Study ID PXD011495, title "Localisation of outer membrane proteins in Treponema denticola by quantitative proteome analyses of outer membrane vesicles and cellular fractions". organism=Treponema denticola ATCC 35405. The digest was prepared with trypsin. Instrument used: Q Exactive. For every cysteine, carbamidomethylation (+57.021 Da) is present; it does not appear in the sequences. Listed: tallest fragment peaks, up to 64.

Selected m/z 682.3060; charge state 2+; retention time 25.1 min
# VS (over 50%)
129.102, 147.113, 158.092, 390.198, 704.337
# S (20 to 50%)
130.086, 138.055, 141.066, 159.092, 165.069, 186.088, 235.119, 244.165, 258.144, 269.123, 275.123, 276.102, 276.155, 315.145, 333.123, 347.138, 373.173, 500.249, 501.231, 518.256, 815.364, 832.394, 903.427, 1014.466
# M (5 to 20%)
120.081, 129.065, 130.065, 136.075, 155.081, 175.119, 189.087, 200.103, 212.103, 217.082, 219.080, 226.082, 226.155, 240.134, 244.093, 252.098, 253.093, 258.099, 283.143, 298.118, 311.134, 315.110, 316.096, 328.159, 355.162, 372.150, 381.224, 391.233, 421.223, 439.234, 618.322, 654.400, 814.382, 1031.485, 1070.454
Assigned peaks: y1 (147.113), y2 (276.155), y3 (390.198), y4 (518.256), y5 (704.337), y6 (832.394), y7 (903.427), y8 (1031.485), b2 (186.088), b3 (333.123), y1-H2O (129.102), y1-NH3 (130.086), y2-H2O (258.144), y3-NH3 (373.173), y4-H2O (500.249), y4-NH3 (501.231), y6-H2O (814.382), y6-NH3 (815.364), y8-NH3 (1014.466), b3-CH4SO (269.123), b3-H2O (315.110), b3-NH3 (316.096), b9-H2O (1070.454), a2 (158.092), internal QA (200.103), internal AM(+15.99) (219.080), internal NE-H2O (226.082), internal NE (244.093), internal M(+15.99)Q (276.102), internal QW (315.145), internal QAQ (328.159), internal AM(+15.99)Q (347.138), internal QNE (372.150), immonium W (159.092)
Peptide call: NAM(+15.99)QAQWQNEK (prob. 0.99)
Modified residues: oxidation on M3
Formula: C56H86N18O20S
Error: -0.9 ppm
Cleavages seen: 9 of 10
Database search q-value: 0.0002
Species: Treponema denticola